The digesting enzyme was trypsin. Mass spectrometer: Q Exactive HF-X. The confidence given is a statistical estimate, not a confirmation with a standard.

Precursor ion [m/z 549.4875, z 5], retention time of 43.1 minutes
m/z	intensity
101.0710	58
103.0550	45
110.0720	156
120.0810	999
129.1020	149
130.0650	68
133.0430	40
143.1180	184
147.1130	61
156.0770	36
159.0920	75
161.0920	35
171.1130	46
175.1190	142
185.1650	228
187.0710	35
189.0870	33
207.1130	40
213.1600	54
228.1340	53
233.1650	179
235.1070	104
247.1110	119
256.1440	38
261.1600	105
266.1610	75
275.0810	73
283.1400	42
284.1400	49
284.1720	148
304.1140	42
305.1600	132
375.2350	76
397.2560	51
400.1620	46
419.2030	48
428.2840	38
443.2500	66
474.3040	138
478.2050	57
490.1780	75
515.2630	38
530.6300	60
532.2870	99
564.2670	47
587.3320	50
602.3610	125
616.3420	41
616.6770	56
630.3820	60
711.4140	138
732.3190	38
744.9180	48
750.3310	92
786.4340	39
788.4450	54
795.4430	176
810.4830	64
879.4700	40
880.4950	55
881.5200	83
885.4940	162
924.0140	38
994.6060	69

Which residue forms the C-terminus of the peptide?
Lysine [K].

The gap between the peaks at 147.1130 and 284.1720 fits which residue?
The peaks are 137.0590 apart, matching histidine (H) with residue mass 137.0589.

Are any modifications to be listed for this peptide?
The answer is no.

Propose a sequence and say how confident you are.
IFTSDADFSGITNDHKLAVSQVIHK (very high)

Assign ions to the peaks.
ion	m/z
y1	147.1130
y2	284.1720
y3	397.2560
y6	711.4140
y7	810.4830
y8	881.5200
y9	994.6060
y11++	630.3820
y13++	744.9180
y14++	795.4430
y14+++	530.6300
y16++	880.4950
y16+++	587.3320
y17++	924.0140
y17+++	616.3420
b2	261.1600
b5	564.2670
b7	750.3310
y1-H2O	129.1020
y2-H2O	266.1610
y14-H2O++	786.4340
b7-H2O	732.3190
a2	233.1650
int. GI-CO	143.1180
int. TS-CO	161.0920
int. GI	171.1130
int. VI-CO	185.1650
int. DA	187.0710
int. TS	189.0870
int. FS-CO	207.1130
int. VI	213.1600
int. QV	228.1340
int. FS	235.1070
int. TSD	304.1140
Imm-Q	101.0710
Imm-H	110.0720
Imm-F	120.0810
y17+++ isotope	616.6770

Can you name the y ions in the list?
y1, y2, y3, y6, y7, y8, y9, y11, y13, y14, y16 and y17.

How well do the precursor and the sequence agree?
The theoretical value, m/z 549.4868, yields a relative error of +1.2 ppm.